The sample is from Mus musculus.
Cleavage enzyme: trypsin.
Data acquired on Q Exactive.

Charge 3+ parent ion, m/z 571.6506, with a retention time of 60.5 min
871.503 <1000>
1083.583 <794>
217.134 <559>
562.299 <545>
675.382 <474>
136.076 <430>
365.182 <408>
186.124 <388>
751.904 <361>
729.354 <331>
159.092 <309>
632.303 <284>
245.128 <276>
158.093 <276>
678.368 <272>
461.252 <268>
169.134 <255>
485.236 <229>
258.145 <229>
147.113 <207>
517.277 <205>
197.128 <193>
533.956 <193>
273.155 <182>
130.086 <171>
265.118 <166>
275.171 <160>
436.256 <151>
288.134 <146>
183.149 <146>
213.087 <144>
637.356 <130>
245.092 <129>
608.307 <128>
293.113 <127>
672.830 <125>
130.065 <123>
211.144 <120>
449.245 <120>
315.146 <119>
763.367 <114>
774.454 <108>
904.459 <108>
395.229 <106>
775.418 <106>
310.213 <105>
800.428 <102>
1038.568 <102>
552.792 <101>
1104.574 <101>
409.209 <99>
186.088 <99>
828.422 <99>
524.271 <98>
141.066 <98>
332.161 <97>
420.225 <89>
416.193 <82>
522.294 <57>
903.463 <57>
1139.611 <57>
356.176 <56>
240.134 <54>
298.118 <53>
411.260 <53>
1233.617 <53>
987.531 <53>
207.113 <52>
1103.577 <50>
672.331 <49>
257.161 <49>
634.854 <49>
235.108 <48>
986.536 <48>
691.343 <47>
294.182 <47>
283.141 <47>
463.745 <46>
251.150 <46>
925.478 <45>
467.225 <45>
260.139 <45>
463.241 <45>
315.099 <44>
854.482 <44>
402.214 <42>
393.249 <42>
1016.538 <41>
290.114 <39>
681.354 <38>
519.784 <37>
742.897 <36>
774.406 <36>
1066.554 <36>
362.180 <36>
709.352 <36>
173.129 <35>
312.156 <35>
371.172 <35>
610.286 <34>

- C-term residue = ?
  The residue is lysine (K).

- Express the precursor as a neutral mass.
  Applying (m/z − 1.00728) × 3 yields 1711.930 Da.

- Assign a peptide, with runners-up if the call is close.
  1. IPFSGKPDPVITWQK, probability 99%

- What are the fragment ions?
  147.113 y1 | 275.171 y2 | 461.252 y3 | 562.299 y4 | 675.382 y5 | 774.454 y6 | 871.503 y7 | 436.256 y7^2+ | 986.536 y8 | 1083.583 y9 | 634.854 y11^2+ | 678.368 y12^2+ | 751.904 y13^2+ | 800.428 y14^2+ | 533.956 y14^3+ | 211.144 b2 | 1038.568 b10 | 519.784 b10^2+ | 130.086 y1-17 | 257.161 y2-18 | 258.145 y2-17 | 854.482 y7-17 | 1066.554 y9-17 | 742.897 y13-18^2+ | 183.149 a2 | 169.134 internal PV-28 | 186.124 internal GK | 197.128 internal PV | 207.113 internal FS-28 | 213.087 internal PD | 217.134 internal PF-28 | 235.108 internal FS | 245.128 internal PF | 260.139 internal TW-28 | 273.155 internal SGK | 288.134 internal TW | 310.213 internal PVI | 312.156 internal DPV | 315.146 internal WQ | 332.161 internal PFS | 409.209 internal PDPV | 411.260 internal PVIT | 416.193 internal TWQ | 420.225 internal FSGK | 517.277 internal PFSGK | 522.294 internal PDPVI | 159.092 imm W | 987.531 y8 isotope